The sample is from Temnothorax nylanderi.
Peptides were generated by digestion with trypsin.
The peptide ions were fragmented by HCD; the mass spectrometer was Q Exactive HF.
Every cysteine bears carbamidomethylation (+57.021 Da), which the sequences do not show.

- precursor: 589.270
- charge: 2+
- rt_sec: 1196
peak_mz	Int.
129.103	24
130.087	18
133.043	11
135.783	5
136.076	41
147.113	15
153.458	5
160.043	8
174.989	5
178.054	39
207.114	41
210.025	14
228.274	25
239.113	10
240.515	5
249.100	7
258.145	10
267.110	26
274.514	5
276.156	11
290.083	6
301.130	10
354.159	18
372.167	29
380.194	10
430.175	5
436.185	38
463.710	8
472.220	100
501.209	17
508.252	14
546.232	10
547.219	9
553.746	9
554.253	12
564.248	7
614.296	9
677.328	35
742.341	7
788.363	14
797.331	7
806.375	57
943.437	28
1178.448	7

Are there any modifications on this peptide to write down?
None to report.

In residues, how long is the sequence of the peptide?
9 amino acid residues.

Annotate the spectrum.
- 129.10: y1-H2O+
- 130.09: y1-NH3+
- 133.04: Imm-C(cam)
- 136.08: Imm-Y
- 147.11: y1+
- 207.11: a2+
- 239.11: int(HE-CO)
- 249.10: int(HE-H2O)
- 258.15: y2-H2O+
- 267.11: int(HE)
- 276.16: y2+
- 290.08: int(CE)
- 301.13: int(YH)
- 354.16: b3-H2O+
- 372.17: b3+
- 380.19: int(HEL)
- 430.18: int(YHE)
- 436.19: y3+
- 463.71: y7-NH3++
- 472.22: y7++
- 501.21: b4+
- 508.25: int(HELQ)
- 546.23: y4-H2O+
- 547.22: y4-NH3+
- 553.75: y8++
- 554.25: y8++ iso1
- 564.25: y4+
- 614.30: b5+
- 677.33: y5+
- 742.34: b6+
- 788.36: y6-H2O+
- 806.38: y6+
- 943.44: y7+

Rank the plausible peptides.
AYHELQCEK
Confidence: secure

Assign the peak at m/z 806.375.
Identity of m/z 806.375: y6+ - the last 6 residues (ELQCEK), charge 1+.

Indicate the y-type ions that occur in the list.
y1, y2, y3, y4, y5, y6, y7 and y8.